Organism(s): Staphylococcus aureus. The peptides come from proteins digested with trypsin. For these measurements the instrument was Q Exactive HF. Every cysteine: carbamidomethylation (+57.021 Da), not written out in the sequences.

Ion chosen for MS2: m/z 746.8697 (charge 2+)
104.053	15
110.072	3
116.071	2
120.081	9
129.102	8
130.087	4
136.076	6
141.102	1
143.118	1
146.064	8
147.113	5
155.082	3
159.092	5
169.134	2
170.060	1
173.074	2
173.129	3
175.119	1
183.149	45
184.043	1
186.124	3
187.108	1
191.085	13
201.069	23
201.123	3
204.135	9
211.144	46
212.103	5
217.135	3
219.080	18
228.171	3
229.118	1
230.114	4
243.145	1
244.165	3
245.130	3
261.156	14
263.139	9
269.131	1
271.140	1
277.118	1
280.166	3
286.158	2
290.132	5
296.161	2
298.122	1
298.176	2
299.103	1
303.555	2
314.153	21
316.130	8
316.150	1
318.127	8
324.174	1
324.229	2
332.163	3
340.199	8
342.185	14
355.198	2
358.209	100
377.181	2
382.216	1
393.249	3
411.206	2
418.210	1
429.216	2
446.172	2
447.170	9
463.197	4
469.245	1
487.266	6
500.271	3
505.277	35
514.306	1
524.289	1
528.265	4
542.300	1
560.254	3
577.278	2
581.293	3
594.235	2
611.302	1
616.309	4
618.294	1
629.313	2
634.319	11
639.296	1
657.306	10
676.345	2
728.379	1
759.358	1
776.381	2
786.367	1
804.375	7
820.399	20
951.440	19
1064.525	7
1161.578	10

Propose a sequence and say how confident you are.
#1 MSLPLMWEFPGGK [firm, 99%]

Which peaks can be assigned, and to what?
104.05 (Imm-M), 120.08 (Imm-F), 129.10 (y(1)-H2O), 130.09 (y(1)-NH3), 147.11 (y(1)), 155.08 (internal-PG), 159.09 (Imm-W), 173.13 (internal-SL-CO), 183.15 (internal-LP-CO), 186.12 (y(2)-H2O), 187.11 (y(2)-NH3), 191.09 (a(2)), 201.07 (b(2)-H2O), 201.12 (internal-SL), 204.14 (y(2)), 211.14 (internal-LP), 212.10 (internal-PGG), 217.14 (internal-LM-CO), 219.08 (b(2)), 243.15 (y(3)-H2O), 245.13 (internal-LM), 261.16 (y(3)), 277.12 (internal-EF), 280.17 (internal-SLP-H2O), 290.13 (internal-MW-CO), 298.18 (internal-SLP), 314.15 (b(3)-H2O), 316.13 (internal-WE), 318.13 (internal-MW), 324.23 (internal-LPL), 332.16 (b(3)), 340.20 (y(4)-H2O), 342.19 (internal-PLM), 358.21 (y(4)), 411.21 (b(4)-H2O), 429.22 (b(4)), 447.17 (internal-MWE), 463.20 (internal-WEF), 505.28 (y(5)), 514.31 (a(5)), 524.29 (b(5)-H2O), 528.27 (internal-PLMW), 542.30 (b(5)), 560.25 (internal-LMWE), 581.29 (y(10)²⁺), 594.24 (internal-MWEF), 616.31 (y(6)-H2O), 634.32 (y(6)), 657.31 (internal-PLMWE), 804.38 (internal-PLMWEF), 820.40 (y(7)), 951.44 (y(8)), 1064.53 (y(9)), 1161.58 (y(10))

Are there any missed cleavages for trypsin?
No, none.

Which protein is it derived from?
8-oxo-dGTP diphosphatase (mutT, A0AAU9GXB7), residues 27 to 39 (other genes whose proteins hold it: 2).